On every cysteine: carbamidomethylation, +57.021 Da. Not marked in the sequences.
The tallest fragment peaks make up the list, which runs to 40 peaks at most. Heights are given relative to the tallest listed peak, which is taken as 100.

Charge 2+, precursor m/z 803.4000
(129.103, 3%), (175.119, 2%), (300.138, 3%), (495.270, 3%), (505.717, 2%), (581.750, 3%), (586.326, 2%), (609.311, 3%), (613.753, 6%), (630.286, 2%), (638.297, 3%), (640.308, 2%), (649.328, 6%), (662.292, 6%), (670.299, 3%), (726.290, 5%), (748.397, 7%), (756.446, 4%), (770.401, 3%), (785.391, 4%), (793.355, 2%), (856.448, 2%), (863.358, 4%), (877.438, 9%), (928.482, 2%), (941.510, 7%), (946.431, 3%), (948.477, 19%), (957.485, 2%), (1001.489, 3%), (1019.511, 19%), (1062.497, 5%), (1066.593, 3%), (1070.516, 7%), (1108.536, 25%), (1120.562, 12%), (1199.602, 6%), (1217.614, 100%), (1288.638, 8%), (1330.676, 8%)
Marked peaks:
175.119: y1
649.328: y6
748.397: y7
877.438: y8
948.477: y9
1019.511: y10
1120.562: y11
1217.614: y12
609.311: y12^2
1199.602: y12-H2O
300.138: b3-H2O
640.308: b7-H2O
Likeliest peptide: VSMAPTAAEVSNVSSR
Conf.: 99%
Elemental formula: C65H112N20O25S
Theoretical neutral mass: 1604.7828 Da
Precursor mass error: +1.6 ppm
Organism: Toxoplasma gondii
Order not fixed by the main ion series: V1-A4, S11-S15

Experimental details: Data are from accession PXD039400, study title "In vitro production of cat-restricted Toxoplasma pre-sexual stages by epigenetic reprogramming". Species in the dataset: Homo sapiens and Toxoplasma gondii RH. Enzyme: trypsin. Instrument of acquisition: Q Exactive HF.